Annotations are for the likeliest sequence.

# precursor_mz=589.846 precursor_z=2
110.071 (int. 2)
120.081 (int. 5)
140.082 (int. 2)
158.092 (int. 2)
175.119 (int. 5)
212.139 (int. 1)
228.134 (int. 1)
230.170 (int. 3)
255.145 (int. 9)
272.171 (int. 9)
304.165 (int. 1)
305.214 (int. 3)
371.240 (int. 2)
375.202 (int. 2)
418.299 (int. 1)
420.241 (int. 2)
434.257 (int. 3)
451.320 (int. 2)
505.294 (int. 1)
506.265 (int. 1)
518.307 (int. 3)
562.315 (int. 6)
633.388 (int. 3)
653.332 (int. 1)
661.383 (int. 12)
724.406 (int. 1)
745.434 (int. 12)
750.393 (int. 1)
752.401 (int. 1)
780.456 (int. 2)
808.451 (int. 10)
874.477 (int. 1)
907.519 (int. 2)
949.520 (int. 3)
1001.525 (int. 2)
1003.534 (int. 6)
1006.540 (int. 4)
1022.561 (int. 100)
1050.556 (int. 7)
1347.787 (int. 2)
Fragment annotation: y1 (175.119); y2 (272.171); y3 (371.240); y4 (518.307); y7 (745.434); b1 (434.257); b2 (505.294); b3 (562.315); b4 (661.383); b5 (808.451); b6 (907.519); y1-NH3 (158.092); y2-NH3 (255.145); a4 (633.388); a5 (780.456); int. AGV (228.134); int. GVF (304.165); int. AGVF (375.202); immonium F (120.081); tag ion (305.214)
Rank 1: [TMTpro]-EAGVFVPR (confidence 99%)
Mods: a TMTpro tag on the N-terminus; Observed mass: 1177.677 Da; Order not shown by the fragments: none

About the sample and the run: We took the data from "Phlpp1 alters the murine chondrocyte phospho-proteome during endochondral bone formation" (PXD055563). Origin (species): Mus musculus. Experimental condition: material: chondrocytes; extract: total protein (unenriched); fraction: 02. Protease used: trypsin. Instrument for these spectra: Orbitrap Fusion Lumos.